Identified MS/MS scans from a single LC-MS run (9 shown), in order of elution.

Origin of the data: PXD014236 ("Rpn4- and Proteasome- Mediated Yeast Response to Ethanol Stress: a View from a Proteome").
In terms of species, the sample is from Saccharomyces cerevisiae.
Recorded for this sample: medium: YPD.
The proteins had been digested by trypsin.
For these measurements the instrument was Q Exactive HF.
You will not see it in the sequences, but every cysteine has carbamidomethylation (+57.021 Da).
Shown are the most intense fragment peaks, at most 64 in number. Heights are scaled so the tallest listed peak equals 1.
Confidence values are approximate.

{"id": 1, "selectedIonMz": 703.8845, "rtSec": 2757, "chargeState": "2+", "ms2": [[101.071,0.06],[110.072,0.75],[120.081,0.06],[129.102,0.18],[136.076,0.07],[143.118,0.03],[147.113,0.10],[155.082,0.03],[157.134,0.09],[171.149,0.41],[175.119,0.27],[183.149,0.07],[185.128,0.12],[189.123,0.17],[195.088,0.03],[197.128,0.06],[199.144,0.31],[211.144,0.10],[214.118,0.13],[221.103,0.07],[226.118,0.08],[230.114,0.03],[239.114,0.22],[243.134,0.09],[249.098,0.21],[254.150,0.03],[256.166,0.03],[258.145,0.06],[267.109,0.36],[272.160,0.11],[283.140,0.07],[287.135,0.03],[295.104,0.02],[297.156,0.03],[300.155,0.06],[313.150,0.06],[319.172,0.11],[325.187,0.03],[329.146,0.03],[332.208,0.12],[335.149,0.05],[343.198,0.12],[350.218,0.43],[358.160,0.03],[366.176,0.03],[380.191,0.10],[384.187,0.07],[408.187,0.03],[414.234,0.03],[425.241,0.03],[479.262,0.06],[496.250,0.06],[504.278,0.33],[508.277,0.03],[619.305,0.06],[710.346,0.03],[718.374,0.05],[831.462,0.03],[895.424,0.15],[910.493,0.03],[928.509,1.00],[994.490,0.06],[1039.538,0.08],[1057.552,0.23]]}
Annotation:
175.119 → y1 +R
504.278 → y4 +TVE
619.305 → y5 +D
718.374 → y6 +V
831.462 → y7 +I
928.509 → y8 +P
1057.552 → y9 +E
350.218 → b3 +VLH
479.262 → b4 +E
287.135 → y2-NH3
910.493 → y8-H2O
1039.538 → y9-H2O
332.208 → b3-H2O
183.149 → int PI-CO
211.144 → int PI
239.114 → int HE-CO
249.098 → int HE-H2O
267.109 → int HE
380.191 → int LHE
425.241 → int PIVD
110.072 → imm(H)
Call: VLHEPIVDTVER
Assignment confidence: very strong
Modifications: none | Chemical formula: C62H103N17O20 | Theoretical neutral mass: 1405.7565 Da | From protein: Protein arginine N-methyltransferase 1 (HMT1, P38074) | Residues whose order the peaks leave open: V1-H3, T9-E11

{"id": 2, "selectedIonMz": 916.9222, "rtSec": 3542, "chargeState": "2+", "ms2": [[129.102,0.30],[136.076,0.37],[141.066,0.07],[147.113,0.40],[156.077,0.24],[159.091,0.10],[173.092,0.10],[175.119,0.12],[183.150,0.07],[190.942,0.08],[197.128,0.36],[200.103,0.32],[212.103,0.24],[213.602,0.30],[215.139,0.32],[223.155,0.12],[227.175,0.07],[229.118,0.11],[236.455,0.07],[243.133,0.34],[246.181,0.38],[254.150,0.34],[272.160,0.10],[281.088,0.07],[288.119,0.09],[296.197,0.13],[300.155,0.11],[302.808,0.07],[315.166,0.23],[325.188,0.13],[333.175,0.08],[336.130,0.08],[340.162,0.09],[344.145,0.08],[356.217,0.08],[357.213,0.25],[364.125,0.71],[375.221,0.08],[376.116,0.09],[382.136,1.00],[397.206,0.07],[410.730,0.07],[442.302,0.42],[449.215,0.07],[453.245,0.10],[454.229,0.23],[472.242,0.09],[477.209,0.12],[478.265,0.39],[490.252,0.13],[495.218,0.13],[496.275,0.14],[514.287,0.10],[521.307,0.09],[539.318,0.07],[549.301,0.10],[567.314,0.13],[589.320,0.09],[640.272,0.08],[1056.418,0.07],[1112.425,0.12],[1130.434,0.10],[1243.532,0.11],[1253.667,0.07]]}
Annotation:
147.113 → y1 +K
246.181 → y2 +V
375.221 → y3 +E
490.252 → y4 +D
589.320 → y5 +V
382.136 → b3 +EDH
495.218 → b4 +L
1130.434 → b10
1243.532 → b11 +L
129.102 → y1-H2O
357.213 → y3-H2O
472.242 → y4-H2O
364.125 → b3-H2O
477.209 → b4-H2O
640.272 → b5-H2O
1112.425 → b10-H2O
300.155 → int DAL
344.145 → int VDE
136.076 → imm(Y)
Call: EDHLYNGDDALVDEVK as its M+1 isotope
Assignment confidence: very strong
Modifications: none | Chemical formula: C78H118N20O31 | Theoretical neutral mass: 1830.8272 Da | From protein: Auxilin-like clathrin uncoating factor SWA2 (SWA2, Q06677) | Residues whose order the peaks leave open: E1-H3, Y5-A10

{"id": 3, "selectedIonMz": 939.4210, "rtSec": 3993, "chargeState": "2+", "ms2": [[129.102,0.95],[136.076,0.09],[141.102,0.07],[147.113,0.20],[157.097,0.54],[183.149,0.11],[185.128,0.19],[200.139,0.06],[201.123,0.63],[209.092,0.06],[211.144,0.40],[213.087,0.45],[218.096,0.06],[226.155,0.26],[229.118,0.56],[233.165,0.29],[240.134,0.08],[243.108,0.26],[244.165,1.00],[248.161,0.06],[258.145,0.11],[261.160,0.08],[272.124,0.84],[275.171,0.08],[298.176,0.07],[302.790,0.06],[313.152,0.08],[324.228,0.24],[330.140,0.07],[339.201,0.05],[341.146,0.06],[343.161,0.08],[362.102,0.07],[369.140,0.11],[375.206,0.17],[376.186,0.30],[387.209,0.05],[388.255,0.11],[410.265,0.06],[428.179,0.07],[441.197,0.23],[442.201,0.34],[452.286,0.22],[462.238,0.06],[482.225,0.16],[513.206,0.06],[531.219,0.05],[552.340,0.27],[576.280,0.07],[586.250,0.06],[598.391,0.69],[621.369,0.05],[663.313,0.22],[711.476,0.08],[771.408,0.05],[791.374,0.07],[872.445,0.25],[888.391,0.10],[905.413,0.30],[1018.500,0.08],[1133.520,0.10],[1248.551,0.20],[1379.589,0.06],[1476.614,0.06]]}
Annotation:
147.113 → y1 +K
244.165 → y2 +P
375.206 → y3 +M
462.238 → y4 +S
576.280 → y5 +N
663.313 → y6 +S
791.374 → y7 +Q
905.413 → y8 +N
1018.500 → y9 +I
1133.520 → y10 +D
1248.551 → y11 +D
1379.589 → y12 +M
157.097 → b2 +GV
272.124 → b3 +D
226.155 → y2-H2O
888.391 → y8-NH3
1476.614 → y13-NH3
482.225 → b5-NH3
129.102 → a2
201.123 → int DL-CO
229.118 → int DL
243.108 → int NQ
330.140 → int NQS
343.161 → int DLN
362.102 → int MDD
Call: GVDLNMDDINQSNSMPK
Assignment confidence: very strong
Modifications: none | Chemical formula: C75H124N22O30S2 | Theoretical neutral mass: 1876.8295 Da | From protein: Heat shock protein STI1 (STI1, P15705) | Residues whose order the peaks leave open: G1-V2, L4-N5

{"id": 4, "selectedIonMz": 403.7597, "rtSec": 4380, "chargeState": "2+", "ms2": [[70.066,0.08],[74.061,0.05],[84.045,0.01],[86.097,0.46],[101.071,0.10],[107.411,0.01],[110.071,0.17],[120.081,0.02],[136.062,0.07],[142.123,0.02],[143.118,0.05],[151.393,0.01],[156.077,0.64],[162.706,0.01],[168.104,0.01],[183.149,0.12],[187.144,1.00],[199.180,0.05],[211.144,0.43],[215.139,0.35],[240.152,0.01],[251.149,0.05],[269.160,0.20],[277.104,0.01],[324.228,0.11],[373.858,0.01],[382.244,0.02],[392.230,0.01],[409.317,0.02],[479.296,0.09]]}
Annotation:
156.077 → y1 +H
269.160 → y2 +I
382.244 → y3 +L
479.296 → y4 +P
240.152 → y4++
215.139 → b2 +TL
251.149 → y2-H2O
74.061 → a1
187.144 → a2
183.149 → int IP-CO
211.144 → int IP
324.228 → int LIP
70.066 → imm(P)
86.097 → imm(L/I)
110.071 → imm(H)
Call: TLIPLIH
Assignment confidence: very strong
Modifications: none | Chemical formula: C39H67N9O9 | Theoretical neutral mass: 805.5062 Da | From protein: V-type proton ATPase subunit H (VMA13, P41807) | Residues whose order the peaks leave open: T1-L2

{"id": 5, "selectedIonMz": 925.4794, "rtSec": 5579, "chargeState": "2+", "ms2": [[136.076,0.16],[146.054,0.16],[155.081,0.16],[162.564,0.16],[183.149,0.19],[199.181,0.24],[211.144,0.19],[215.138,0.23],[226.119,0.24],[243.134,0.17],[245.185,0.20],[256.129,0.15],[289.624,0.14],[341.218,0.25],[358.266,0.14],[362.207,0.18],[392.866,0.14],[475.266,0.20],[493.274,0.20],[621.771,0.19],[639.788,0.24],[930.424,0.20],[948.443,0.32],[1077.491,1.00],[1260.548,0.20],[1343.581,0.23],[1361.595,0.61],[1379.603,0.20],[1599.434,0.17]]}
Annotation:
245.185 → y2 +IL
358.266 → y3 +L
243.134 → b2 +EL
493.274 → b4 +IH
948.443 → b8
1077.491 → b9 +E
639.788 → b11++ +NS
1379.603 → b12 +T
475.266 → b4-H2O
930.424 → b8-H2O
1260.548 → b11-H2O
1361.595 → b12-H2O
215.138 → a2
Call: ELIHPNEDENSTLLIL
Assignment confidence: very strong
Modifications: none | Chemical formula: C81H132N20O29 | Theoretical neutral mass: 1848.9469 Da | From protein: Thiamine pyrophosphokinase (THI80, P35202) | Residues whose order the peaks leave open: E1-L2, I3-H4, P5-D8, N10-S11

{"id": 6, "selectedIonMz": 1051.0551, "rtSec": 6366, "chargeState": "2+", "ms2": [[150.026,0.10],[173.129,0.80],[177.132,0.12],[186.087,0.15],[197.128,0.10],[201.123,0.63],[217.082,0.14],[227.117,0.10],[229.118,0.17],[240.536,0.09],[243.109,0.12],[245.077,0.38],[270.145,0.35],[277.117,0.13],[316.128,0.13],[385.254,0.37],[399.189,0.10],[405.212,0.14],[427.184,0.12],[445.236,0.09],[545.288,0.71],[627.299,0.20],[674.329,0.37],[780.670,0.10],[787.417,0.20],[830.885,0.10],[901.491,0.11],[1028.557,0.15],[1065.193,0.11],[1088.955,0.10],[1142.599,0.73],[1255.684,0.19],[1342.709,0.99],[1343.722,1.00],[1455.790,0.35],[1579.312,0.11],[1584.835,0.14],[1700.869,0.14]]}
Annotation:
385.254 → y3 +PIR
545.288 → y4 +C
674.329 → y5 +E
787.417 → y6 +L
1028.557 → y8 +QL
1142.599 → y9 +N
1255.684 → y10 +L
1342.709 → y11 +S
1455.790 → y12 +I
1584.835 → y13 +E
201.123 → b2 +TV
270.145 → b3-H2O
627.299 → b6-H2O
173.129 → a2
217.082 → int DE-CO
229.118 → int LD
243.109 → int NQ
245.077 → int DE
1343.722 → y11 13C
Call: TVSLDEISLNQLLECPIR as its M+1 isotope
Assignment confidence: very strong
Modifications: only the fixed ones | Chemical formula: C90H154N24O31S | Theoretical neutral mass: 2099.0933 Da | From protein: Exocyst complex component SEC3 (SEC3, P33332) | Residues whose order the peaks leave open: T1-V2, S3-D5, Q11-L12, P16-R18

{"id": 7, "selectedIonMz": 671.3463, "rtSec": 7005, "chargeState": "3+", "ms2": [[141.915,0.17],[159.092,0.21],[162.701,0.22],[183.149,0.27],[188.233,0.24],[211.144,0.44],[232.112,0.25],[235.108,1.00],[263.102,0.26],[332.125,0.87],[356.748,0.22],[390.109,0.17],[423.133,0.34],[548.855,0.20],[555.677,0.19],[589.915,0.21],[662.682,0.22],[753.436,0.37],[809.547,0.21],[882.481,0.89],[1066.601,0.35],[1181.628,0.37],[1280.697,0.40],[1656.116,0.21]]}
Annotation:
753.436 → y7
882.481 → y8 +E
1066.601 → y10 +AI
1181.628 → y11 +D
1280.697 → y12 +V
263.102 → b2 +DF
423.133 → b3 +C
235.108 → a2
183.149 → int PI-CO
211.144 → int PI
Call: DFCVPIVDAIEGVTHALR
Assignment confidence: strong
Modifications: only the fixed ones | Chemical formula: C89H142N24O27S | Theoretical neutral mass: 2011.0197 Da | From protein: Glutamate--tRNA ligase, cytoplasmic (GUS1, P46655) | Residues whose order the peaks leave open: D1-F2, V4-I6, A9-I10, G12-R18

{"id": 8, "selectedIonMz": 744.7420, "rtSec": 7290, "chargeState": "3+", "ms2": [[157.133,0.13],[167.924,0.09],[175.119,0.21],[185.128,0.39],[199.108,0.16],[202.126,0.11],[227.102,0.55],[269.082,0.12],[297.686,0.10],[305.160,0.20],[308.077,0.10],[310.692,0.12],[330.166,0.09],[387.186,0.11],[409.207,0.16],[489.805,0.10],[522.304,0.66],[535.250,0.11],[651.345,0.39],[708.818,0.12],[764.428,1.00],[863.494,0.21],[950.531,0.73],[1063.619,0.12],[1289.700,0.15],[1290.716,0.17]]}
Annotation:
175.119 → y1 +R
522.304 → y4 +SIF
651.345 → y5 +E
764.428 → y6 +I
863.494 → y7 +V
950.531 → y8 +S
1063.619 → y9 +L
1289.700 → y11 +PE
185.128 → b2 +LA
305.160 → y2-NH3
157.133 → a2
199.108 → int PE-CO
227.102 → int PE
330.166 → int LDT
387.186 → int TGLD
Call: LAVTGLDTTAPELSVIESIFR
Assignment confidence: strong
Modifications: none | Chemical formula: C100H166N24O33 | Theoretical neutral mass: 2231.2049 Da | From protein: Eukaryotic translation initiation factor 6 (TIF6, Q12522) | Residues whose order the peaks leave open: L1-A2, V3-A10, P11-E12, S18-F20

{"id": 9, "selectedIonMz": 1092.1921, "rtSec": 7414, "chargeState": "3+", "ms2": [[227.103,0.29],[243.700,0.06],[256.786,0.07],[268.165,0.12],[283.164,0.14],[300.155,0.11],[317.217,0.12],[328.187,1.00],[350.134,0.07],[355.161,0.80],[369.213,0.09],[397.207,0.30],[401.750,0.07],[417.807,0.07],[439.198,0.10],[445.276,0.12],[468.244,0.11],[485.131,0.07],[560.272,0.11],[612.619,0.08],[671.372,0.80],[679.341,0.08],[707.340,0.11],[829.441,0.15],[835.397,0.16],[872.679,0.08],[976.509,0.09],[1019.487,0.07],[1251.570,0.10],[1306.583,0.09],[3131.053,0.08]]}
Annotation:
317.217 → y3 +IGK
445.276 → y4 +Q
671.372 → y6 +PE
829.441 → y8 +GT
976.509 → y9 +F
1251.570 → y11 +DC
328.187 → b3 +DVL
227.103 → int PE
268.165 → int PLG
300.155 → int LGE
350.134 → int GEY
355.161 → int PEQ
397.207 → int PLGE
439.198 → int YFQ
468.244 → int PEQI
560.272 → int PLGEY
707.340 → int PLGEYF
Call: DVLIPLGEYFQIQDDYLDCFGTPEQIGK as its M+1 isotope
Assignment confidence: strong
Modifications: only the fixed ones | Chemical formula: C149H221N33O48S | Theoretical neutral mass: 3272.5587 Da | From protein: Farnesyl pyrophosphate synthase (ERG20, P08524) | Residues whose order the peaks leave open: D1-L3, I4-L17, D18-C19, G21-T22, P23-E24, I26-K28